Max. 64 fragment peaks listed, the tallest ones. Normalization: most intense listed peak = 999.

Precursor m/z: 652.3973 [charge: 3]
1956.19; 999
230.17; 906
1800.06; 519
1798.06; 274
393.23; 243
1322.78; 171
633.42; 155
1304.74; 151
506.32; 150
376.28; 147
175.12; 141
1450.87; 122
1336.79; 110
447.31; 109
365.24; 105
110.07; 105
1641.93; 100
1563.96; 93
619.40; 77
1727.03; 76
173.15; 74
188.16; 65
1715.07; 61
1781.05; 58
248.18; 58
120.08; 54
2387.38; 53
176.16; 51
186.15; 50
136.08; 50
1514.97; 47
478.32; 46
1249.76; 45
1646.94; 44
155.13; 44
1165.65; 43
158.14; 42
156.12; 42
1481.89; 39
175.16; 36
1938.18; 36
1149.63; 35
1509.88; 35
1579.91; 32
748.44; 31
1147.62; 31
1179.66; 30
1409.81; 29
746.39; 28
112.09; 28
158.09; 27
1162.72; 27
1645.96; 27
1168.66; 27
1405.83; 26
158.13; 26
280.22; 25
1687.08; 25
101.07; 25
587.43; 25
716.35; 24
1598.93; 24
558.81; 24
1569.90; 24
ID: [TMT6plex]-YILSSGK[TMT6plex]DSVAK[TMT6plex] (very strong, 99%)
Chemical formula: C80[13C]12H154N17[15N]3O25 | Calculated monoisotopic mass: 1954.1708 Da | Explained intensity: 38% | Backbone bonds with an ion: 10 of 11 | Source protein: Cleavage stimulation factor subunit 1 (CSTF1, Q05048) | Observed mass: 1954.170 Da | Order not fixed by the main ion series: G6-K7
Peak identities: 230.17: whole tag | 393.23: b1 | 1322.78: b8 | 633.42: y4 | 506.32: b2 | 376.28: y1 | 1336.79: y9 | 447.31: y2 | 365.24: a1 | 619.40: b3 | 136.08: imm(Y) | 478.32: a2 | 1249.76: y8 | 1579.91: b11 | 748.44: y5 | 1409.81: b9 | 1162.72: y7

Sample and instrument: Source species: Homo sapiens. Proteins were subjected to digestion with trypsin. Analysis was carried out on Q Exactive HF-X. The peak lists were processed by MaxQuant, which moves fragments of known charge to their 1+ m/z.